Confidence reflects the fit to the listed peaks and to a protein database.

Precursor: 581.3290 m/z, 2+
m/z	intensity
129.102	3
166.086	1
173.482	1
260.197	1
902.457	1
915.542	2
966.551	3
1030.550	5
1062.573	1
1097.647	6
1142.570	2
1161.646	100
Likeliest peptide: VM(ox)DKKHFKL - 90%
Formula: C53H88N14O13S
Calculated mass: 1160.6376 Da
Precursor error: +5.0 ppm
Intensity explained: 89%
Taxon: Homo sapiens
Order not fixed by the main ion series: D3-F7
Ions assigned: 260.20 (y2), 915.54 (y7), 1062.57 (y8), 902.46 (b7), 1030.55 (b8), 966.55 (b8-CH4SO), 1161.65 (p)

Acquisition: The specimen is from Homo sapiens. The sample: run type: fraction series; strain: SK-N-MC expressing HLA-A*02:01; material: cells; health: Ewing sarcoma; treatment: untreated; extract: HLA class I peptides (bb7.2 immunoprecipitation); fraction: 7. Protease treatment was omitted before the peptides were measured. The data come from Orbitrap Fusion.